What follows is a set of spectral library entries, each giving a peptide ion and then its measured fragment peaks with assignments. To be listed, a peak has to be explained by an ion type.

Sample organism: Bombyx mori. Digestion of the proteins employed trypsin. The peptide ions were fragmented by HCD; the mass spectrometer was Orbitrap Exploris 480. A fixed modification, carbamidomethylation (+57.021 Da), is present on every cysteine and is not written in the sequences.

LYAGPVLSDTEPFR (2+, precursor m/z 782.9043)
(155.082;171) [GP internal]
(169.134;336) [PV-CO internal]
(175.119;125) [y1]
(197.129;197) [PV internal]
(201.124;25) [LS internal]
(207.113;53) [YA-CO internal]
(226.119;94) [AGP internal]
(235.109;63) [YA internal]
(249.160;984) [a2]
(254.151;183) [GPV internal]
(277.155;516) [b2]
(292.130;92) [YAG internal]
(310.214;52) [PVL internal]
(325.188;103) [AGPV internal]
(348.194;91) [b3]
(367.237;45) [GPVL internal]
(402.214;98) [y3-NH3]
(405.214;48) [b4]
(419.241;294) [y3]
(548.286;58) [y4]
(573.342;40) [a6]
(580.802;122) [y10^2+]
(601.338;41) [b6]
(609.315;34) [y11^2+]
(649.333;370) [y5]
(764.364;276) [y6]
(773.894;24) [precursor-H2O^2+]
(833.376;35) [y7-H2O]
(851.392;999) [y7]
(946.469;47) [y8-H2O]
(964.476;937) [y8]
(1063.546;206) [y9]
(1160.598;634) [y10]
(1199.611;31) [y11-H2O]
(1217.619;675) [y11]
(1288.657;786) [y12]
(1451.713;61) [y13]
How sure: 0.99

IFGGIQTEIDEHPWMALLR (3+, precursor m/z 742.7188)
(175.119;155) [y1]
(205.097;46) [FG internal]
(212.103;46) [QT-H2O internal]
(228.135;102) [GGI internal]
(230.114;53) [QT internal]
(233.165;719) [a2]
(242.151;59) [IQ internal]
(261.160;235) [b2]
(262.119;174) [FGG internal]
(267.109;59) [EH internal]
(288.204;70) [y2]
(318.180;55) [b3]
(347.208;191) [a4]
(356.194;41) [GGIQ internal]
(359.157;37) [QTE internal]
(375.203;175) [b4]
(401.288;56) [y3]
(443.752;55) [y7^2+]
(472.326;88) [y4]
(512.286;57) [y8^2+]
(576.803;44) [y9^2+]
(603.367;89) [y5]
(634.319;70) [y10^2+]
(690.862;94) [y11^2+]
(755.383;94) [y12^2+]
(789.450;82) [y6]
(805.905;240) [y13^2+]
(860.932;115) [y14-H2O^2+]
(861.425;315) [y14-NH3^2+]
(869.937;165) [y14^2+]
(886.499;999) [y7]
(926.472;44) [y15^2+]
(954.992;50) [y16^2+]
(974.505;41) [y17-H2O^2+]
(983.499;250) [y17^2+]
(1023.559;249) [y8]
(1057.036;69) [y18^2+]
(1152.604;164) [y9]
(1267.629;283) [y10]
(1380.717;179) [y11]
(1509.750;122) [y12]
(1610.811;154) [y13]
How sure: 0.99

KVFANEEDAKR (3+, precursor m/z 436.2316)
(158.093;93) [y1-NH3]
(175.119;999) [y1]
(186.088;71) [AN internal]
(187.630;262) [y3^2+]
(191.118;285) [FA-CO internal]
(210.160;68) [b2-H2O]
(211.144;83) [b2-NH3]
(219.114;172) [FA internal]
(219.150;274) [VF-CO internal]
(228.172;76) [b2]
(244.093;82) [NE internal]
(245.144;90) [y4^2+]
(247.144;165) [VF internal]
(300.659;115) [y5-H2O^2+]
(303.215;131) [y2]
(333.157;76) [FAN internal]
(357.228;68) [b3-H2O]
(365.181;110) [y6-H2O^2+]
(374.252;417) [y3]
(431.208;163) [y7^2+]
(446.280;71) [b4]
(466.727;161) [y8^2+]
(467.221;59) [b8^2+]
(489.280;568) [y4]
(531.746;64) [y9-NH3^2+]
(540.261;242) [y9^2+]
(543.294;214) [b5-NH3]
(600.312;112) [y5-H2O]
(618.323;404) [y5]
(689.368;69) [b6]
(729.353;99) [y6-H2O]
(747.365;259) [y6]
(844.380;149) [y7-NH3]
(861.410;416) [y7]
(915.425;130) [b8-H2O]
(932.446;399) [y8]
(1079.524;63) [y9]
How sure: 0.99

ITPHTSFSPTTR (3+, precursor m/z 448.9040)
(158.093;62) [y1-NH3]
(171.113;103) [TP-CO internal]
(175.120;416) [y1]
(181.097;72) [TP-H2O internal]
(187.145;678) [a2]
(199.108;72) [TP internal]
(207.126;156) [PH-CO internal]
(215.140;301) [b2]
(235.120;999) [PH internal]
(237.638;350) [y4^2+]
(239.115;182) [HT internal]
(259.141;55) [y2-NH3]
(276.167;56) [y2]
(318.156;89) [TPH-H2O internal]
(336.168;135) [TPH internal]
(377.216;301) [y3]
(423.200;73) [PHTS internal]
(456.256;78) [y4-H2O]
(457.247;135) [y4-NH3]
(474.268;756) [y4]
(508.253;506) [y9-H2O^2+]
(517.259;275) [y9^2+]
(556.781;158) [y10-H2O^2+]
(561.299;278) [y5]
(565.786;103) [y10^2+]
(570.267;55) [PHTSF internal]
(607.305;63) [y11-H2O^2+]
(619.323;47) [b6-H2O]
(708.368;185) [y6]
(795.399;434) [y7]
(878.439;221) [y8-H2O]
(879.430;111) [y8-NH3]
(896.449;796) [y8]
(1033.516;109) [y9]
How sure: 0.99

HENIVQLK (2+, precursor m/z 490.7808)
(110.072;999) [immonium H]
(129.103;594) [y1-H2O]
(130.087;379) [y1-NH3]
(147.113;629) [y1]
(239.114;159) [a2]
(260.197;177) [y2]
(267.109;206) [b2]
(363.141;65) [b3-H2O]
(371.231;69) [y3-NH3]
(381.152;93) [b3]
(481.780;68) [precursor-H2O^2+]
(482.272;95) [precursor-NH3^2+]
(593.306;275) [b5]
(703.361;73) [b6-H2O]
(704.342;132) [b6-NH3]
(714.455;83) [y6]
(721.367;192) [b6]
(843.495;116) [y7]
How sure: 0.99